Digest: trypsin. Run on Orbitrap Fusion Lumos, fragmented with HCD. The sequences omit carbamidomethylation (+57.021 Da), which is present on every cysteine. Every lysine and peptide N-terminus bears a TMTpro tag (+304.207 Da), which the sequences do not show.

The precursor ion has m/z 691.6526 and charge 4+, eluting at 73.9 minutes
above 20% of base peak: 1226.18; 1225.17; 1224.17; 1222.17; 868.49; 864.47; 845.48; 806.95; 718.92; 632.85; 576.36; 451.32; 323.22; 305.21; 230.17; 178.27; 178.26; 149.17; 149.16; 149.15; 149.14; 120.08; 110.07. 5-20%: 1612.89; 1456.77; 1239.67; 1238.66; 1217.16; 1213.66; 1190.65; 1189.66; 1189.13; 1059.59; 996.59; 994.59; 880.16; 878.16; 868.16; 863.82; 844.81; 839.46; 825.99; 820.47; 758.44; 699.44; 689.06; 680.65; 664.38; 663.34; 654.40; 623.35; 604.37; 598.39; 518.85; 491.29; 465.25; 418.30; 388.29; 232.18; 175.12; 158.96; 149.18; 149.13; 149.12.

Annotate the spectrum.
451.32 y(1) +K | 598.39 y(2) +F | 699.44 y(3) +T | 664.38 y(8)^2 | 1612.89 y(11) +GVE | 806.95 y(11)^2 | 758.44 y(14)^3 +LKD | 491.29 b(1) +W | 604.37 b(2) +L | 518.85 b(3)^2 +K | 576.36 b(4)^2 +D | 654.40 b(6)^2 +GV | 718.92 b(7)^2 +E | 825.99 b(9)^2 +LT | 689.06 b(12)^3 +REE | 120.08 F immonium | 305.21 cleaved tag

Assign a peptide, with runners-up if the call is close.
{"WLKDGVELTREETFK": 0.99}

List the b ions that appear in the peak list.
b1, b2, b3, b4, b6, b7, b9 and b12.

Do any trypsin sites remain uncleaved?
It contains 2, located after K3 and R10.

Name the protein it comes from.
Myosin-binding protein C, cardiac-type (Mybpc3, O70468), residues 482 to 496.

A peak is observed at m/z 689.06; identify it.
The signal at m/z 689.06 is annotated b(12)^3: the first 12 residues (WLKDGVELTREE), charge 3+.